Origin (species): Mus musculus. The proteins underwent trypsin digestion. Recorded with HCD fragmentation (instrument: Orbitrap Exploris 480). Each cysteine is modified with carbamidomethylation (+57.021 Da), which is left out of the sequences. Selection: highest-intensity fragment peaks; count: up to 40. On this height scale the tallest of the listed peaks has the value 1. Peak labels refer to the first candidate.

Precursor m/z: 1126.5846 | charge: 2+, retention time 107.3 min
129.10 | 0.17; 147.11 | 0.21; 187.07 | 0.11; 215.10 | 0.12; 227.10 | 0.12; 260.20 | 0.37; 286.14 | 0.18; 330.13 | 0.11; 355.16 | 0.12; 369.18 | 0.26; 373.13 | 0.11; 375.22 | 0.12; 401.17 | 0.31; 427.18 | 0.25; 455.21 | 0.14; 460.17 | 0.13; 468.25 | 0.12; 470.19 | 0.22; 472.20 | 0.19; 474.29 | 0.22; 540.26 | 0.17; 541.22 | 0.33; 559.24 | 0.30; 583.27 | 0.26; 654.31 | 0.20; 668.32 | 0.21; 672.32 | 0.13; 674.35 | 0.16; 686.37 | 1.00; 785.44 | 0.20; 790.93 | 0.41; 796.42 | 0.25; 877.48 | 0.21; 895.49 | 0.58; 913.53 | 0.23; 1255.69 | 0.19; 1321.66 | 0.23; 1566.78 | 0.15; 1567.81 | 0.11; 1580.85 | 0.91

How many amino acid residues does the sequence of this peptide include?
A total of 22 residues.

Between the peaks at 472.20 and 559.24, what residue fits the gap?
The peaks are 87.04 apart, matching serine (S) with residue mass 87.03.

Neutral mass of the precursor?
2251.155 Da, calculated as (m/z − 1.00728) × 2.

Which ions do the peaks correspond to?
y1 (147.11); y2 (260.20); y3 (375.22); y4 (474.29); y6 (686.37); y7 (785.44); y8 (913.53); y12 (1255.69); y15 (1580.85); y15^2 (790.93); b2 (187.07); b3 (286.14); b4 (401.17); b5 (472.20); b6 (559.24); b7 (672.32); y1-H2O (129.10); b6-H2O (541.22); b7-H2O (654.31); internal DV (215.10); internal PE (227.10); internal DVD (330.13); internal PDVD (427.18); internal PEVE (455.21); internal PDVDI (540.26)

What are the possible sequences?
ADVDASLPEVEGGVKVPDVDIK, 99%

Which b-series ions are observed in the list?
b2, b3, b4, b5, b6 and b7.

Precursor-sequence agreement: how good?
The theoretical value, m/z 1126.5865, yields a relative error of -1.6 ppm.